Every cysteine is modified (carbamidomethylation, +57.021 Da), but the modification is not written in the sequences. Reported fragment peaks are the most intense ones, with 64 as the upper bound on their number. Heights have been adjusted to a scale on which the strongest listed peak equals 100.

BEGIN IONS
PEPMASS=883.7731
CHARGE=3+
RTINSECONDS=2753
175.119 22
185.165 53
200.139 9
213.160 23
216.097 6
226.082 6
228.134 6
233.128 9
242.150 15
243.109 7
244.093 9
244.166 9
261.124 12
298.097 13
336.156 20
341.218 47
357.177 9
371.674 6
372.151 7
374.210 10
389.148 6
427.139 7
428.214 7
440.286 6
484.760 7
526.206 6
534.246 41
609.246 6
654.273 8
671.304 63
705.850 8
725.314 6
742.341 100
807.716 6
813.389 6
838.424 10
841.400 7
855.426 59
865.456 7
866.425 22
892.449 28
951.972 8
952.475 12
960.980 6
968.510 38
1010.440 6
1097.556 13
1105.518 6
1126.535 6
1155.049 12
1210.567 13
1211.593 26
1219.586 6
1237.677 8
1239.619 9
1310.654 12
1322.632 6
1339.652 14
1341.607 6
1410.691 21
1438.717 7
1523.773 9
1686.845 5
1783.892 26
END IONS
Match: VLQVECHPYLAQNELIAHCQAR (0.99)
Chemical formula: C114H181N35O34S2 | Calculated monoisotopic mass: 2648.2952 Da | Precursor mass error: +0.9 ppm | Share of listed intensity explained: 94% | Protein match: Aldo-keto reductase family 1 member A1 (AKR1A1, P14550) | Species: Homo sapiens | Precursor neutral mass: 2648.297 Da
Ions assigned: [(175.12, "y(1)"), (534.25, "y(4)"), (671.30, "y(5)"), (336.16, "y(5)^2+"), (742.34, "y(6)"), (371.67, "y(6)^2+"), (855.43, "y(7)"), (428.21, "y(7)^2+"), (968.51, "y(8)"), (484.76, "y(8)^2+"), (1097.56, "y(9)"), (1211.59, "y(10)"), (1339.65, "y(11)"), (1410.69, "y(12)"), (705.85, "y(12)^2+"), (1523.77, "y(13)"), (1686.85, "y(14)"), (1783.89, "y(15)"), (892.45, "y(15)^2+"), (960.98, "y(16)^2+"), (1105.52, "y(18)^2+"), (1155.05, "y(19)^2+"), (213.16, "b(2)"), (341.22, "b(3)"), (440.29, "b(4)"), (866.43, "b(7)"), (1126.54, "b(9)"), (1239.62, "b(10)"), (1310.65, "b(11)"), (1438.72, "b(12)"), (841.40, "b(14)^2+"), (654.27, "y(5)-17"), (725.31, "y(6)-17"), (1322.63, "y(11)-17"), (951.97, "y(16)-18^2+"), (1210.57, "y(20)-17^2+"), (185.17, "a(2)"), (838.42, "a(7)"), (200.14, "int. QV-28"), (216.10, "int. NE-28"), (226.08, "int. NE-18"), (228.13, "int. QV"), (233.13, "int. PY-28"), (242.15, "int. LQ"), (243.11, "int. QN"), (244.09, "int. NE"), (261.12, "int. PY"), (298.10, "int. CH"), (357.18, "int. QVE"), (372.15, "int. QNE"), (374.21, "int. PYL"), (389.15, "int. VEC"), (427.14, "int. ECH"), (526.21, "int. VECH"), (952.48, "y(16)-18^2+ isotope")]

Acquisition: Derived from Homo sapiens. Sample conditions: clinical group: histologically normal; time: adult; material: monocytes; extract: basic reversed-phase peptide fractionation; method: basic reversed-phase fractionation, LTQ Orbitrap Elite; fraction: 22. Fragmentation = HCD.